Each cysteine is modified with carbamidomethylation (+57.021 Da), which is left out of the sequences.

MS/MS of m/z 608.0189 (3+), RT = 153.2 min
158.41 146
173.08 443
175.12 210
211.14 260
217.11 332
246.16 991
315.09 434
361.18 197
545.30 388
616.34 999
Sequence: AGVPLVAGISDLLAALDAR
Assignment confidence: high
Mods: none
Chemical formula: C81H140N22O25
Calculated mass: 1821.0360 Da
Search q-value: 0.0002
Protein match: HAD-superfamily hydrolase, subfamily IA, variant 1 (SPO3762, Q5LM01)
Location: 82-100
Organism: Ruegeria pomeroyi
Order not fixed by the main ion series: A1-L13, A15-L16
Ions assigned: 175.12 [y1]; 211.14 [int PL]; 246.16 [y2]; 361.18 [y3]; 545.30 [y5]; 616.34 [y6]

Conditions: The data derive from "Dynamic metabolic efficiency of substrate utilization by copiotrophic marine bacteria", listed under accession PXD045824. The study covers Alteromonas macleodii and Ruegeria pomeroyi DSS-3. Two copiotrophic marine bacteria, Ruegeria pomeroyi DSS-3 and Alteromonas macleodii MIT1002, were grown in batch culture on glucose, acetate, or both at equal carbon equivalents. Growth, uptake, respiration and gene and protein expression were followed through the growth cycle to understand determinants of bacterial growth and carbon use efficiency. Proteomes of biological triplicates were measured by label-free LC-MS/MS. Recorded for this sample: strain: DSS-3; material: cells; medium: acetate. Enzyme: trypsin. Data were collected on Orbitrap Fusion.